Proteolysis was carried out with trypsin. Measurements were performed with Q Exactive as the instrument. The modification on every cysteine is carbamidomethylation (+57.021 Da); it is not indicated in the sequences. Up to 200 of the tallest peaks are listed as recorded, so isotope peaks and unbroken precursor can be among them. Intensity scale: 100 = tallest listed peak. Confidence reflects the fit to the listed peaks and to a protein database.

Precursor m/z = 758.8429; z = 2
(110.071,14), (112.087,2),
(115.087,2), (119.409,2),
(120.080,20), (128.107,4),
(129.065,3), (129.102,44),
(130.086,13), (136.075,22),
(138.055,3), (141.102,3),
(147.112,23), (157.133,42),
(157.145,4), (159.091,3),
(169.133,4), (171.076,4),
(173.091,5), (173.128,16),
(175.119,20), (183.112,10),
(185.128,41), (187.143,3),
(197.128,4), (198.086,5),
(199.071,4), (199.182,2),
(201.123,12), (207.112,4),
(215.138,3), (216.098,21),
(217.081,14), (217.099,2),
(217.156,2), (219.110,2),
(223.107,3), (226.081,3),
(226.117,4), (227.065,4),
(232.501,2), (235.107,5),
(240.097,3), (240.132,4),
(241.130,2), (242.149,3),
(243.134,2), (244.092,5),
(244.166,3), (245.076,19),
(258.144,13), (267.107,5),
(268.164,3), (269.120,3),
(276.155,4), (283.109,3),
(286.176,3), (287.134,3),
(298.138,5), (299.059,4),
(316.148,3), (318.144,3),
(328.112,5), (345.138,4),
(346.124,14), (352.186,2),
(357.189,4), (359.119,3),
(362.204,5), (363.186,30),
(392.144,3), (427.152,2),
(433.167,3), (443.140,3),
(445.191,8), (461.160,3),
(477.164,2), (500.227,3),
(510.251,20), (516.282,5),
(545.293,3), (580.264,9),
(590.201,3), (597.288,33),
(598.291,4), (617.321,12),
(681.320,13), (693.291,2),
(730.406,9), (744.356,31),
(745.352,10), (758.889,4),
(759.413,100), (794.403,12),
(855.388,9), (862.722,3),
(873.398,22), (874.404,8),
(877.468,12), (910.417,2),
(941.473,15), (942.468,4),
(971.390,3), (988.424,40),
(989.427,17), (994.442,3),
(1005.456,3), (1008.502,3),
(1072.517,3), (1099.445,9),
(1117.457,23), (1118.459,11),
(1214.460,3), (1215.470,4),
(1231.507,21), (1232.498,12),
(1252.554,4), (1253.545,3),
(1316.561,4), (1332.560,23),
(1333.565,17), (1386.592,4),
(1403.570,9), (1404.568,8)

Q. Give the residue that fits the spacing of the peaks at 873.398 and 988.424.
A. For a gap of 115.026, the match is aspartate (D), with residue mass 115.027.

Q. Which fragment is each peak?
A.
147.112	y1 +K
276.155	y2 +E
363.186	y3 +S
510.251	y4 +F
597.288	y5 +S
744.356	y6 +F
873.398	y7 +E
988.424	y8 +D
1117.457	y9 +E
1231.507	y10 +N
1332.560	y11 +T
185.128	b2 +IA
286.176	b3 +T
129.102	y1-H2O
130.086	y1-NH3
258.144	y2-H2O
580.264	y5-NH3
855.388	y7-H2O
971.390	y8-NH3
1099.445	y9-H2O
693.291	y12-H2O 2+
268.164	b3-H2O
157.133	a2
173.091	int(AT)
198.086	int(TN-H2O)
199.071	int(SE-H2O)
207.112	int(FS-CO)
216.098	int(TN)
217.081	int(SE)
217.099	int(FS-H2O)
226.081	int(NE-H2O)
227.065	int(ED-H2O)
235.107	int(FS)
244.092	int(NE)
245.076	int(ED)
287.134	int(ATN)
345.138	int(TNE)
359.119	int(NED)
392.144	int(DEF)
120.080	F immonium
598.291	y5 iso1
874.404	y7 iso1
989.427	y8 iso1
1118.459	y9 iso1
1333.565	y11 iso1

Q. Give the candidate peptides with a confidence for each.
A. IATNEDEFSFSEK (99%)

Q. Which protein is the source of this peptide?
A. Guanylate cyclase (MEDL_20073, A0A8S3RGD5), residues 521 to 533.

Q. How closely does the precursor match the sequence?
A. The calculated m/z equals 758.8437; accordingly, the error equals -1.1 ppm.